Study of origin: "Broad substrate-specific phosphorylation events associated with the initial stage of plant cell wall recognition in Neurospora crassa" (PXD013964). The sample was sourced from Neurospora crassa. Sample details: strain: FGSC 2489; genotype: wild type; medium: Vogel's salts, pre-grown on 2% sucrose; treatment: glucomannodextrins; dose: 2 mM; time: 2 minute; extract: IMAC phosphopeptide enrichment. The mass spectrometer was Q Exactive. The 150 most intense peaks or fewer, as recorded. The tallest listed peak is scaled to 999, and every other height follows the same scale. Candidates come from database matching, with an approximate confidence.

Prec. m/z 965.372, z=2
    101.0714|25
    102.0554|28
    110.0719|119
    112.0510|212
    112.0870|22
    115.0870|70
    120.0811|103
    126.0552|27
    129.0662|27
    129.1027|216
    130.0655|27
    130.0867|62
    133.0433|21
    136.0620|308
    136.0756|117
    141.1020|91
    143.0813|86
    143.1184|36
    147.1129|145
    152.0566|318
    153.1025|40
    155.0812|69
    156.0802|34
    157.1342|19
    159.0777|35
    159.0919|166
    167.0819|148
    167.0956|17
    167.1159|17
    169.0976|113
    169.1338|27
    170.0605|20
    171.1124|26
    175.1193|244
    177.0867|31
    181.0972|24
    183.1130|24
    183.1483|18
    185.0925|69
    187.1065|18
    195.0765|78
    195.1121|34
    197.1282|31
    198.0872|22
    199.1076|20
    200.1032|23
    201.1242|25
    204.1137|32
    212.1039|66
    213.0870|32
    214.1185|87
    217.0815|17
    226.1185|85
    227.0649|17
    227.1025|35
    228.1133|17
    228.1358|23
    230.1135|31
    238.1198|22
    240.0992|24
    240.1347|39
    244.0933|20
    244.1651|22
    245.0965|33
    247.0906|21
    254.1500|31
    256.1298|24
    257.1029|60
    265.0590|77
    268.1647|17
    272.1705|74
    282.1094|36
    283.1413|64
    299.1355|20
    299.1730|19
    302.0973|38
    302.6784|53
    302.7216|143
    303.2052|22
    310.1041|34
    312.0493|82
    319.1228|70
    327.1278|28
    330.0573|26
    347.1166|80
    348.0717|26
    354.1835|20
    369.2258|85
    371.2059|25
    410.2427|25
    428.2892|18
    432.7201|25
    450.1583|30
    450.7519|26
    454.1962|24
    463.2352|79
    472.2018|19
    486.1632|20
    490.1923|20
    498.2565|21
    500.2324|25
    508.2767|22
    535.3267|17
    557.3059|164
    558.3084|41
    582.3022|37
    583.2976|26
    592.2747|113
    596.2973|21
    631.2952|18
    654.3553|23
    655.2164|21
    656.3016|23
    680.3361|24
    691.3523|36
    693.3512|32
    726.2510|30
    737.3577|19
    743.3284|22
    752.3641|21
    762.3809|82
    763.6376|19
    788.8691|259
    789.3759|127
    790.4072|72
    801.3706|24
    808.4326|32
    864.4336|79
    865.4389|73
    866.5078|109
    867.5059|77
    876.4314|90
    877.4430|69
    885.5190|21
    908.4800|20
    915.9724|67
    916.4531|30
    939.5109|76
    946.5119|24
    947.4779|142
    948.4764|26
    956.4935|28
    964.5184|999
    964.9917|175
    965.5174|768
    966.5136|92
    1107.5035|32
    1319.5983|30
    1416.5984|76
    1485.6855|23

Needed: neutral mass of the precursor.
Computed: 1928.729 Da. Method: (m/z − 1.00728) × 2.

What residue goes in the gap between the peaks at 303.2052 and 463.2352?
The gap amounts to 160.0300; the matching residue is cysteine (C) with carbamidomethylation at residue mass 160.0306.

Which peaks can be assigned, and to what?
147.1129 = y(1) +K | 303.2052 = y(3) +GV | 463.2352 = y(4) +C(cam) | 592.2747 = y(5) +E | 691.3523 = y(6) +V | 762.3809 = y(7) +A | 876.4314 = y(8) +N | 947.4779 = y(9) +A | 1107.5035 = y(10) +C(cam) | 1319.5983 = y(12) +PD | 347.1166 = b(2) +WC(cam) | 129.1027 = y(1)-H2O | 130.0867 = y(1)-NH3 | 1485.6855 = y(14)-H3PO4 | 743.3284 = y(14)-H3PO4 2+ | 319.1228 = a(2) | 102.0554 = Imm-E | 133.0433 = Imm-C(cam) | 159.0919 = Imm-W | 877.4430 = y(8) isotope | 948.4764 = y(9) isotope

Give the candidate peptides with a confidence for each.
WC(cam)PS(ph)PDC(cam)ANAVEC(cam)GVK
Estimated confidence: 0.99

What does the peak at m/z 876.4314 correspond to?
What appears at m/z 876.4314 is y(8), namely the last 8 residues (NAVECGVK), charge 1+.

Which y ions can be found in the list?
y1, y3, y4, y5, y6, y7, y8, y9, y10 and y12.

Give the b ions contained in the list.
b2.